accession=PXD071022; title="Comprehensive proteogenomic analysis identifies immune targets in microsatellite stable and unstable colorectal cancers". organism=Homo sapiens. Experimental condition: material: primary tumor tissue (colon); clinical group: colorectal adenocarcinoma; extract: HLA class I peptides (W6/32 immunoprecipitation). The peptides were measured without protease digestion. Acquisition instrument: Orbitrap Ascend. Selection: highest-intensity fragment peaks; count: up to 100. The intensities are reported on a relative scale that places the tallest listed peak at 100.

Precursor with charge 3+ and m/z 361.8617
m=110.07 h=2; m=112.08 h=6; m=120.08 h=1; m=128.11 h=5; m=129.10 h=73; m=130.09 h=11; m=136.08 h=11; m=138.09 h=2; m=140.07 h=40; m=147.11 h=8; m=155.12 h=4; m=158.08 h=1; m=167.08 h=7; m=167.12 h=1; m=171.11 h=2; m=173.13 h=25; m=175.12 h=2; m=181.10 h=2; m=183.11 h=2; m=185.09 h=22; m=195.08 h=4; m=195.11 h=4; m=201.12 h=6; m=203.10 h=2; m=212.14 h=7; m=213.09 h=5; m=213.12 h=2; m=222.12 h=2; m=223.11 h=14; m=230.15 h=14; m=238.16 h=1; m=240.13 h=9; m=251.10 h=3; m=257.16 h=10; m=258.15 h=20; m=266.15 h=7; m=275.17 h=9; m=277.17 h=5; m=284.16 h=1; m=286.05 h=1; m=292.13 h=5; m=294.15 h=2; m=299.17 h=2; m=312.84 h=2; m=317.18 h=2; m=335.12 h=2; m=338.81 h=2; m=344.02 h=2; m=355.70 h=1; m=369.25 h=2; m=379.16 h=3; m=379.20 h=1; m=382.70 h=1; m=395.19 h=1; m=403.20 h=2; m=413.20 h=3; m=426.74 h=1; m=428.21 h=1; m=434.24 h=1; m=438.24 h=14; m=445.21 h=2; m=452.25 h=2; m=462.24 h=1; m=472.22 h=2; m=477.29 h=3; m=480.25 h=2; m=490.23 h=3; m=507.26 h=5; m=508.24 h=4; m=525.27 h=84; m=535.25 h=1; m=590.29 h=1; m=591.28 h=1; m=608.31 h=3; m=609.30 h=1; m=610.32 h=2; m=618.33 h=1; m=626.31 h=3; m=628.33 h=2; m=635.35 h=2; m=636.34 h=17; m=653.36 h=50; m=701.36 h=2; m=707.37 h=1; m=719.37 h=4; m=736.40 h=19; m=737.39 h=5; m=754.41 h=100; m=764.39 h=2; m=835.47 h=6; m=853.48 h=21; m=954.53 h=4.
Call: ETVTKSYQK, probability 99%
Matched intensity: 75% | Bonds covered: 8 of 8 | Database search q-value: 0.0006 | Protein match: Caldesmon (CALD1, Q05682) | Neutral mass: 1082.563 Da | Residues the ladder does not order: none
Identified fragments: y1-H2O 129.10 | y1-NH3 130.09 | imm Y 136.08 | y2 2+ 138.09 | y1 147.11 | TV-CO internal 173.13 | TV-H2O internal 183.11 | TV internal 201.12 | a2 203.10 | TK-H2O internal 212.14 | b2-H2O 213.09 | SY-CO internal 223.11 | TK internal 230.15 | SY internal 251.10 | y2-H2O 257.16 | y2-NH3 258.15 | y2 275.17 | YQ internal 292.13 | TKS-H2O internal 299.17 | TKS internal 317.18 | SYQ internal 379.16 | KSY internal 379.20 | b4-H2O 413.20 | y3 438.24 | TKSY internal 480.25 | y4-H2O 507.26 | y4-NH3 508.24 | y4 525.27 | b6-H2O 628.33 | y5-H2O 635.35 | y5-NH3 636.34 | y5 653.36 | y6-H2O 736.40 | y6-NH3 737.39 | y6 754.41 | y7-H2O 835.47 | y7 853.48 | y8 954.53